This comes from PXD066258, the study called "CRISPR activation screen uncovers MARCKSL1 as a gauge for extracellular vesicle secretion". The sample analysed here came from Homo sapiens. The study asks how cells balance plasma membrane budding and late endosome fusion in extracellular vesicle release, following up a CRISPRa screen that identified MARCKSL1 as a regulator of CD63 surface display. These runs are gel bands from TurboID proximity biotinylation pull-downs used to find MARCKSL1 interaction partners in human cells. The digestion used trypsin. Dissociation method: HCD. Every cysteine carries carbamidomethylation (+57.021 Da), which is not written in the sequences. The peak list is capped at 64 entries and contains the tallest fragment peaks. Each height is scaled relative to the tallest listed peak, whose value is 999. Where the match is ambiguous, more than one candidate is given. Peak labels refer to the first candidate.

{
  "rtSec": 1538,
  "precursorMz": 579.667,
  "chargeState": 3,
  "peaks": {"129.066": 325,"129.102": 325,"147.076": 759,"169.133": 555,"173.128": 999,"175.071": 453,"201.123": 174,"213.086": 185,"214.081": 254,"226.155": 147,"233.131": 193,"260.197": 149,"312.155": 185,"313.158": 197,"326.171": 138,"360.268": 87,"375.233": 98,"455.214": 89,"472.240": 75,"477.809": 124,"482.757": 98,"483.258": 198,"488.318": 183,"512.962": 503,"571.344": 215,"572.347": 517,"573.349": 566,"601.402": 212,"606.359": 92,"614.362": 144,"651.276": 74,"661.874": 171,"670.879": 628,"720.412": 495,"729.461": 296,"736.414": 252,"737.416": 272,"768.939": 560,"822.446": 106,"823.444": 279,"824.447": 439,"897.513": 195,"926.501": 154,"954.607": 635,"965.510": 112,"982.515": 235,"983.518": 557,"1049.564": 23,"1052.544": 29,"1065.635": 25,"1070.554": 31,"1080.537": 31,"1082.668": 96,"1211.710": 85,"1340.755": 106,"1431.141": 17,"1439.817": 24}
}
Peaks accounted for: 375.233 -> y3, 488.318 -> y4, 601.402 -> y5, 729.461 -> y6, 954.607 -> y8, 477.809 -> y8²⁺, 1082.668 -> y9, 1211.710 -> y10, 606.359 -> y10²⁺, 1340.755 -> y11, 670.879 -> y11²⁺, 1439.817 -> y12, 720.412 -> y12²⁺, 768.939 -> y13²⁺, 512.962 -> y13³⁺, 201.123 -> b2, 1065.635 -> y9-NH3, 661.874 -> y11-H2O²⁺, 173.128 -> a2, 326.171 -> internal PVE, 455.214 -> internal PVEE, 483.258 -> internal EQPK
Proposed peptides:
#1 SLPVEEQPKQIIVTR [0.99]
Modified residues: none
Molecular formula: C77H133N21O24
Calculated monoisotopic mass: 1735.9832 Da
Intensity explained: 42%
Backbone bonds with an ion: 10 of 14
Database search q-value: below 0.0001
Source protein: Pre-mRNA-processing-splicing factor 8 (PRPF8, Q6P2Q9)